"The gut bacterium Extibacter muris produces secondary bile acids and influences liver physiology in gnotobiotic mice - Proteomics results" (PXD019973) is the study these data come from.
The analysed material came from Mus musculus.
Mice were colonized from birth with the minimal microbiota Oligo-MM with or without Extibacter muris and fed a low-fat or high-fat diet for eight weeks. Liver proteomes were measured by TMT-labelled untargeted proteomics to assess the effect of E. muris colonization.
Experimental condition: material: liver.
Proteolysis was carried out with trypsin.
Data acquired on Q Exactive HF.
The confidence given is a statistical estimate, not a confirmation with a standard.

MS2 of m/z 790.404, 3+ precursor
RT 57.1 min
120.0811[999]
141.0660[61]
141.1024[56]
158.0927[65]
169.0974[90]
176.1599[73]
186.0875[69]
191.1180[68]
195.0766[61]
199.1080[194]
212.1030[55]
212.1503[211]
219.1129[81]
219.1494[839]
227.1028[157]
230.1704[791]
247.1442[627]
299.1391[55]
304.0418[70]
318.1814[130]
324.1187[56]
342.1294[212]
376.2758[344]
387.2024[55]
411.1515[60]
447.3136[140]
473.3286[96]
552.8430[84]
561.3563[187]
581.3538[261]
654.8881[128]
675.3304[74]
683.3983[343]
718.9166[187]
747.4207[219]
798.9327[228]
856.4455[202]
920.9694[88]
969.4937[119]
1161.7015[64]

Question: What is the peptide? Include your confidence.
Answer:
* VFANPEDC[Carbamidomethyl]AGFGK[TMT6plex]GENAK[TMT6plex] - secure

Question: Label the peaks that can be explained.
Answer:
- 120.0811: immonium F
- 219.1494: a2
- 230.1704: intact tag
- 247.1442: b2
- 376.2758: y1
- 683.3983: y9^2
- 581.3538: y7^2
- 798.9327: y11^2
- 747.4207: y5
- 342.1294: int(PED)
- 856.4455: y12^2
- 199.1080: int(PE-CO)
- 561.3563: y3
- 718.9166: y10^2
- 227.1028: int(PE)
- 447.3136: y2
- 318.1814: b3
- 654.8881: y8^2
- 969.4937: y14^2
- 920.9694: y13^2
- 552.8430: y6^2
- 219.1129: int(FA)
- 186.0875: int(AN)
- 191.1180: int(FA-CO)
- 158.0927: int(AN-CO)
- 1161.7015: y7
- 324.1187: int(PED-H2O)
- 212.1030: int(NP)